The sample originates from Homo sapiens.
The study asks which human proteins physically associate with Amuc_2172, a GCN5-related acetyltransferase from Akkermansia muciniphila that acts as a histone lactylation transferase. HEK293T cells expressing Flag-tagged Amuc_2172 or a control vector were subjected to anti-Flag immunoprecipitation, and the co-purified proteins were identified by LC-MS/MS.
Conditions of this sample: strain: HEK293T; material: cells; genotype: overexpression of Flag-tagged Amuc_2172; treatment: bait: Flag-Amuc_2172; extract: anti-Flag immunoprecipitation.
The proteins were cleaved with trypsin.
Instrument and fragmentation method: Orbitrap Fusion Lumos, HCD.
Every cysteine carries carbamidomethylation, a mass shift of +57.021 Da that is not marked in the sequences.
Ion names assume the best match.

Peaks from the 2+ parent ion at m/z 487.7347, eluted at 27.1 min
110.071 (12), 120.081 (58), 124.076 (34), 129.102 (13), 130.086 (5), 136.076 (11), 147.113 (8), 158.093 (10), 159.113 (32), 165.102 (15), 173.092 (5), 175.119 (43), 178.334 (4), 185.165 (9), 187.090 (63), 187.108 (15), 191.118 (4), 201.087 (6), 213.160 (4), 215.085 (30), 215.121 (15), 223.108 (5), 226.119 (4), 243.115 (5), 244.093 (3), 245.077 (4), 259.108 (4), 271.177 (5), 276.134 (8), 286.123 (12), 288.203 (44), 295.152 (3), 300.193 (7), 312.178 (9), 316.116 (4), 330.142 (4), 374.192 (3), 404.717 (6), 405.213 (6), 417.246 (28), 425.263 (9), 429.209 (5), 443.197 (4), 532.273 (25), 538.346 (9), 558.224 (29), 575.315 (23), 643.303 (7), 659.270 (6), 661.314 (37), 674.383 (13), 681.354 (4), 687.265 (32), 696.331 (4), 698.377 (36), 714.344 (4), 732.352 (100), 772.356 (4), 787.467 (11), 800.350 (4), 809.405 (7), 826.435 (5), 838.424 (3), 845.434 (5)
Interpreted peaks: -
Putative IDs: none found